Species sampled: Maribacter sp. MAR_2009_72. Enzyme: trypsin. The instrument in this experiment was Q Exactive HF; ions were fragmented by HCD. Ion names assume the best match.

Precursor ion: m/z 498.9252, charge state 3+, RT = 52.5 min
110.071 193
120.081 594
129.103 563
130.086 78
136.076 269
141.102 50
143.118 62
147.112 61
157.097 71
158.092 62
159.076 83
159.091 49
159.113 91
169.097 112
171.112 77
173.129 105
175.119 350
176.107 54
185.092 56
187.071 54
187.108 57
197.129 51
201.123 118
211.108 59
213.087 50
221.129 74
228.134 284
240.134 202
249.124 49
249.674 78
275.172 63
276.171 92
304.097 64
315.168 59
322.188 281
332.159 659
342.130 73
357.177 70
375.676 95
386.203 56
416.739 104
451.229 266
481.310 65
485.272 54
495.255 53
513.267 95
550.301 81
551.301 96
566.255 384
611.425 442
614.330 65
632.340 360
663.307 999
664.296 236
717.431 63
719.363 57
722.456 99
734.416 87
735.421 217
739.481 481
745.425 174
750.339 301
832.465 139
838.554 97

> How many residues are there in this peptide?
The peptide has 13 residues.

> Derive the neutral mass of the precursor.
First m/z − 1.00728, then × 3: 1493.754 Da.

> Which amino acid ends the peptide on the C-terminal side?
Arginine, written R.

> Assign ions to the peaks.
ion	m/z
y1	175.119
y2	322.188
y3	451.229
y4	566.255
y5	663.307
y5(2+)	332.159
y6	750.339
y6(2+)	375.676
b2	276.171
b6	632.340
b7	745.425
b8	832.465
b8(2+)	416.739
y1-17	158.092
b6-18	614.330
a7	717.431
internal-GL-28	143.118
internal-SP-28	157.097
internal-GL	171.112
internal-IS-28	173.129
internal-SP	185.092
internal-GE	187.071
internal-IS	201.123
internal-PD	213.087
internal-GLG	228.134
internal-PDE	342.130
internal-GLGE	357.177
immonium F	120.081

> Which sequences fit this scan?
FKGLGEISPDEFR (prob. 98%)
Probable second peptide in the scan: ASVQLPLLR (2+), giving b2 159.076, b4 386.203, y5 611.425, y6 739.481, y7 838.554